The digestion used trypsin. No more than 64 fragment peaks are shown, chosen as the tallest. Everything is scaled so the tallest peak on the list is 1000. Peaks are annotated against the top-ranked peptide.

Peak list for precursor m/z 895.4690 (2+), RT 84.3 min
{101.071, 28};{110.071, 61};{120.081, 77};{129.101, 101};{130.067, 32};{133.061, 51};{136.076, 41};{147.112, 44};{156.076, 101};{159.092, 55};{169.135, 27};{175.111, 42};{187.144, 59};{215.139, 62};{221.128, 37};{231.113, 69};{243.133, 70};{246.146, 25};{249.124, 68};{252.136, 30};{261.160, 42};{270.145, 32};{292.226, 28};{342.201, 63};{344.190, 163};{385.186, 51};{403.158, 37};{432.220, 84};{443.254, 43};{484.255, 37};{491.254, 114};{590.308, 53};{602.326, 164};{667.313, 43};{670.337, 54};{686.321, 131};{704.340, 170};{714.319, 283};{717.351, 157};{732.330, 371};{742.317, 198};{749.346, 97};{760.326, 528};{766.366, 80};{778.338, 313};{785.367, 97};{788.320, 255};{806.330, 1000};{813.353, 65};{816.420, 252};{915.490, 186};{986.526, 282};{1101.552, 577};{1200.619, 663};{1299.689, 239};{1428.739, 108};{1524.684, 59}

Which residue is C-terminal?
Arginine (R).

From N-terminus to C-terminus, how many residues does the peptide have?
Peptide length = 17 residues.

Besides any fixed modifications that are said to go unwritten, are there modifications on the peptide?
Nope.

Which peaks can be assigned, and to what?
432.22 y(4) | 602.33 y(6) | 717.35 y(7) | 816.42 y(8) | 915.49 y(9) | 986.53 y(10) | 1101.55 y(11) | 1200.62 y(12) | 1299.69 y(13) | 1428.74 y(14) | 249.12 b(2) | 491.25 b(4) | 231.11 b(2)-H2O | 221.13 a(2) | 187.14 TL-CO internal | 215.14 TL internal | 243.13 LE internal | 342.20 LEV internal | 120.08 imm F

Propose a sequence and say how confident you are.
FTLEVVDAVVDAVGAER [99%]

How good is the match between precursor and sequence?
The deviation from the calculated m/z of 895.4702 is -1.3 ppm.